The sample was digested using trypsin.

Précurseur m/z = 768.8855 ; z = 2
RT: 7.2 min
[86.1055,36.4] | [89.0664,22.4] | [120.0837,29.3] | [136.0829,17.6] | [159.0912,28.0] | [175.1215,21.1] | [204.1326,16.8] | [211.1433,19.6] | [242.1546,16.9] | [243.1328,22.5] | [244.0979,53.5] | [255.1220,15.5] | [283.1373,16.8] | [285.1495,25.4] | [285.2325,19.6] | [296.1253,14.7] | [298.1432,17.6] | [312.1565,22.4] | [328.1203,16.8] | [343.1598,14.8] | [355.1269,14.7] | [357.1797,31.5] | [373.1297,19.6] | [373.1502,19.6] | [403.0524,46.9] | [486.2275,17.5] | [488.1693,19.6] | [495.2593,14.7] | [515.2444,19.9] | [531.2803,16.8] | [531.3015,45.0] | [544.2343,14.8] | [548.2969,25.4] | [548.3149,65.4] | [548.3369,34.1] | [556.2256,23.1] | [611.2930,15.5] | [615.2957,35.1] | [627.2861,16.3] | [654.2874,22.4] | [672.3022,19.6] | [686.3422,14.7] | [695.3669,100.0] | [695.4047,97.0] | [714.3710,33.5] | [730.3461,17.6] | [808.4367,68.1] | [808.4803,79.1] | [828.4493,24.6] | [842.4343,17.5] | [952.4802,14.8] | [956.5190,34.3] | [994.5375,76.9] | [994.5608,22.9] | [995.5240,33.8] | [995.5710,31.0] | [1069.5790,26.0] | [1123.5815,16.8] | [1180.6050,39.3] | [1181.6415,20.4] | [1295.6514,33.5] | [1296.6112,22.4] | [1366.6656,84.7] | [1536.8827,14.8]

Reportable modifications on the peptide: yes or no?
Yes, report deamidation on Q6.

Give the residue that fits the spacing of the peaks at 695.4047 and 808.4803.
The step is 113.0756; leucine or isoleucine (L/I) has residue mass 113.0841 and matches it.

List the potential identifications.
GIADGQ(deam)WLFPIYR, probability 98%

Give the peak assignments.
120.0837 is immonium F | 159.0912 is immonium W | 175.1215 is y1 | 242.1546 is b3 | 357.1797 is b4 | 531.3015 is y4-NH3 | 548.3149 is y4 | 695.4047 is y5 | 808.4803 is y6 | 994.5608 is y7 | 1123.5815 is y8 | 1180.6050 is y9 | 1295.6514 is y10 | 1366.6656 is y11